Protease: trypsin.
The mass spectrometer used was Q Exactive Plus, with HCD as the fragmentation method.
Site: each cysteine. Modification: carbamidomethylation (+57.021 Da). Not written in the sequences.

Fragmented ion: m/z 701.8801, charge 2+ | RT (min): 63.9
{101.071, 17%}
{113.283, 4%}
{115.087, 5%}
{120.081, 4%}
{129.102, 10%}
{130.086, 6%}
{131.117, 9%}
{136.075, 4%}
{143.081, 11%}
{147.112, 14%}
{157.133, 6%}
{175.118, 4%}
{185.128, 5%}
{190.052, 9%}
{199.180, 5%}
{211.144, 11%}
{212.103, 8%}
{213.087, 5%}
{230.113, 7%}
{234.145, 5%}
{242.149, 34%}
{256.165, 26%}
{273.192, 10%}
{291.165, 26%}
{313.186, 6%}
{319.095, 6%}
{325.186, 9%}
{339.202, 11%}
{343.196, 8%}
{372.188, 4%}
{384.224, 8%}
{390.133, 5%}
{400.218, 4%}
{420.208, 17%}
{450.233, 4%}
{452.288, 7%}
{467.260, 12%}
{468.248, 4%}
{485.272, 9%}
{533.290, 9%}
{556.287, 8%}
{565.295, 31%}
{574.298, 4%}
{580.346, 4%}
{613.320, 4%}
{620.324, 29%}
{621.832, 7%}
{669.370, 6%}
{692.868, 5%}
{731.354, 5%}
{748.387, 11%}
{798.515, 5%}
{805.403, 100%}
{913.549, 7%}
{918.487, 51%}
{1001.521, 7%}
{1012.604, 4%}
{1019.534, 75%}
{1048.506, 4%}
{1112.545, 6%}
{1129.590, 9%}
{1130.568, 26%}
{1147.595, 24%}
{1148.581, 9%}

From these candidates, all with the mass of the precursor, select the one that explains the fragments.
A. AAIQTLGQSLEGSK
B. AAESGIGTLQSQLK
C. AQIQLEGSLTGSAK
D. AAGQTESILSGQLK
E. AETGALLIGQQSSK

Answer: A
How many b and y ions match? 16 for A, 2 for B, 2 for C, 2 for D and 2 for E.

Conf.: almost certain
Peaks accounted for: 101.071 immonium Q | 115.087 a2+ | 129.102 y1-H2O+ | 130.086 y1-NH3+ | 143.081 b2+ | 147.112 y1+ | 157.133 int AI-CO | 185.128 int AI | 212.103 int QT-H2O | 230.113 int QT | 234.145 y2+ | 242.149 int IQ | 256.165 b3+ | 291.165 y3+ | 313.186 int AIQ | 325.186 int IQT-H2O | 343.196 int IQT | 384.224 b4+ | 400.218 int QTLG | 420.208 y4+ | 467.260 b5-H2O+ | 468.248 b5-NH3+ | 485.272 b5+ | 533.290 y5+ | 565.295 y11-H2O++ | 574.298 y11++ | 580.346 b6-H2O+ | 620.324 y6+ | 621.832 y12-H2O++ | 692.868 p-H2O++ | 731.354 y7-NH3+ | 748.387 y7+ | 805.403 y8+ | 918.487 y9+ | 1001.521 y10-H2O+ | 1019.534 y10+ | 1129.590 y11-H2O+ | 1130.568 y11-NH3+ | 1147.595 y11+